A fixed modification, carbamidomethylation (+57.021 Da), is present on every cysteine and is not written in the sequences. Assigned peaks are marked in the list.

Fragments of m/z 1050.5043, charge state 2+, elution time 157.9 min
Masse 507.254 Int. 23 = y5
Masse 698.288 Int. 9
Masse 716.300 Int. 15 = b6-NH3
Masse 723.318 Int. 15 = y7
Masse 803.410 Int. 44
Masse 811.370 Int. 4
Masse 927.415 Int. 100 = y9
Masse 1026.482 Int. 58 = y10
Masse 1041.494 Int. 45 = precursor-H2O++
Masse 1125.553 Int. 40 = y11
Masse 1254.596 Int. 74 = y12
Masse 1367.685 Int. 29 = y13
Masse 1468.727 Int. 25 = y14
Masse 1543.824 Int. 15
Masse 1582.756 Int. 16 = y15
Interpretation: QFNQNTIEVVGFTDSTGSR
Est. probability: 0.99
Modified residues: none
Elemental formula: C89H138N26O33
Calculated mass: 2098.9920 Da
Error: +1.0 ppm
Organism: Pseudomonas putida
Residues whose order the peaks leave open: Q1-Q4, G11-F12, T13-D14, S15-R19

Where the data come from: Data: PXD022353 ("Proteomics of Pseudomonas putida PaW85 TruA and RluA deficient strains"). This one is from Pseudomonas putida KT2440. Sample details: strain: PaW85 (KT2440 isogenic); material: whole cells; genotype: truA deletion; medium: M9 glucose + casamino acids; time: mid-log phase. Digestion: trypsin. Tandem mass spectra were obtained on LTQ Orbitrap XL.